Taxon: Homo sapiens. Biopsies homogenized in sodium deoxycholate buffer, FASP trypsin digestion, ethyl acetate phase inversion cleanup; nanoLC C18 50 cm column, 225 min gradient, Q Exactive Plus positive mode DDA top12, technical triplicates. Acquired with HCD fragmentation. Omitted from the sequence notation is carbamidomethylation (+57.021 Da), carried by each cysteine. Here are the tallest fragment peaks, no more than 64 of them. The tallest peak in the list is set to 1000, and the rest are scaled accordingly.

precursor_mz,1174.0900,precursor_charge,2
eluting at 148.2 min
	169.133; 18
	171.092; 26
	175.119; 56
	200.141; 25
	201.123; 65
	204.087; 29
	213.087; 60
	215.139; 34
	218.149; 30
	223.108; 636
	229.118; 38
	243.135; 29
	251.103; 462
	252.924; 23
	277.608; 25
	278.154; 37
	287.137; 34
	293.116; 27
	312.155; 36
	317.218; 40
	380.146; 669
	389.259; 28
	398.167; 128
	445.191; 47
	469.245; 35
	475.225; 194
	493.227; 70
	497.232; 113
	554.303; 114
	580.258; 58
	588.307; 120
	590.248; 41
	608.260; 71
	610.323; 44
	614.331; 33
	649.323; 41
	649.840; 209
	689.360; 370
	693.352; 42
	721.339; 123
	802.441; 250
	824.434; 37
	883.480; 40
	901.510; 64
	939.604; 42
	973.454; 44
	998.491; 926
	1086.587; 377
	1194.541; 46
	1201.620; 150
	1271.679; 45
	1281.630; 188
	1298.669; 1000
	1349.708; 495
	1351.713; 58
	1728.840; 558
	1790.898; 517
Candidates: {"SSPERSYELPDGQVITIGNER": 0.90}
Modified residues: none | Chemical formula: C99H159N29O37 | Calculated mass: 2346.1452 Da | Precursor error: +8.6 ppm | Backbone bonds with an ion: 10 of 20 | Protein match: Beta-actin-like protein 2 (ACTBL2, Q562R1) | Position in protein: 235-255 | Protein's organism: Homo sapiens | Observed mass: 2346.165 Da | Residues whose order the peaks leave open: S1-R5, S6-L9, G12-Q13, G18-E20
Peak assignments:
175.119 y1
475.225 y4
588.307 y5
689.360 y6
802.441 y7
901.510 y8
1086.587 y10
1201.620 y11
1298.669 y12
649.840 y12 2+
1790.898 y16
287.137 y2-NH3
1281.630 y12-NH3
380.146 internal SYE
398.167 internal PDGQ
493.227 internal SYEL
497.232 internal PDGQV
610.323 internal PDGQVI